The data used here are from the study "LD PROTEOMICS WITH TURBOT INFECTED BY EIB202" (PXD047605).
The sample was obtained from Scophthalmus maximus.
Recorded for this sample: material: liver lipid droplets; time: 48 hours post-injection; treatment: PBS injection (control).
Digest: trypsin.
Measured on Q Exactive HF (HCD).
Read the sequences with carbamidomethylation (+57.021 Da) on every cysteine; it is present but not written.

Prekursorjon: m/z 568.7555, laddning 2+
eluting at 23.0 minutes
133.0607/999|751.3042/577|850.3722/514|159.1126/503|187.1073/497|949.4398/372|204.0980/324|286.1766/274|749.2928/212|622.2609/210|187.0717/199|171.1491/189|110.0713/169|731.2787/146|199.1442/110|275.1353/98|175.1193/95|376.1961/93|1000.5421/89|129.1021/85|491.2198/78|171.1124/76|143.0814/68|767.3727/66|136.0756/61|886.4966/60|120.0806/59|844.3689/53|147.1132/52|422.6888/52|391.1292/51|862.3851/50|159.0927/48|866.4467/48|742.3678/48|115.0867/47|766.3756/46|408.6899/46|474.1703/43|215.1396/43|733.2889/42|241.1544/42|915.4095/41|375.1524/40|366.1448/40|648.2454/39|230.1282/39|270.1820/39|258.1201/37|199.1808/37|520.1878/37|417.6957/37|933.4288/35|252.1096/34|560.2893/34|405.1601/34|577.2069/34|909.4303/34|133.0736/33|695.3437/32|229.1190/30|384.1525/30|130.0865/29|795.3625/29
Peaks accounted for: y(1) 133.0607; W immonium 159.0927; y(2)-17 187.0717; y(2) 204.0980; a(2) 230.1282; y(3) 275.1353; internal TIA 286.1766; internal M[Oxidation]DQ 391.1292; b(3) 405.1601; b(4) 520.1878; internal WM[Oxidation]DQ 577.2069; b(5) 648.2454; b(6)-18 731.2787; b(6) 749.2928; b(7)-18 844.3689; b(7) 862.3851; b(8)-18 915.4095
Peptide: AWM[Oxidation]DQTIAAN (confidence 99%)
Modifications: oxidation on M3; Formula: C48H73N13O17S; Calculated mass: 1135.4968 Da; Precursor error: -0.3 ppm; Explained intensity: 35%; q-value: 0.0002; Observed mass: 1135.496 Da